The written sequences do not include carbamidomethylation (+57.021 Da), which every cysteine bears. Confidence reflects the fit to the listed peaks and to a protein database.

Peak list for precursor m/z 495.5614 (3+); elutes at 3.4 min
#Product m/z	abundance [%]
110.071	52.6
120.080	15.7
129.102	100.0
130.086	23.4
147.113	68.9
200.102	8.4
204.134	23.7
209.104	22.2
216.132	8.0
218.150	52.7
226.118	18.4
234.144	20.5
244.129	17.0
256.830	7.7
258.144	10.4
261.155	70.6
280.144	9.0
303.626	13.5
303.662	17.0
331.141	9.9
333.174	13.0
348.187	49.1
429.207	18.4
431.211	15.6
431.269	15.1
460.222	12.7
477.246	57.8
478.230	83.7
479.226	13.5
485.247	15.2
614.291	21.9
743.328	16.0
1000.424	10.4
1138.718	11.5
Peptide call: AQREEEQEHSNK (0.99)
Formula: C58H93N21O25
Theoretical neutral mass: 1483.6651 Da
Mass error: -1.9 ppm
Share of listed intensity explained: 49%
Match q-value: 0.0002
From protein: Nucleolar GTP-binding protein 2 (GNL2, Q13823)
Position in protein: 661-672
Species: Homo sapiens
Precursor neutral mass: 1483.662 Da
Order not shown by the fragments: A1-Q2, R3-E4, Q7-E8
Peaks accounted for:
y1-H2O	129.102
y2	261.155
y1	147.113
immonium H	110.071
y3	348.187
y1-NH3	130.086
b5	614.291
y2-NH3	244.129
b6	743.328
b4	485.247
b8	1000.424
b2	200.102

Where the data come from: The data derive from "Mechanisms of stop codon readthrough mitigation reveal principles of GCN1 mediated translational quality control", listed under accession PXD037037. Species listed for the study: Caenorhabditis elegans and Homo sapiens. Cleaved with trypsin. Spectra were acquired by HCD fragmentation; the instrument was Q Exactive HF.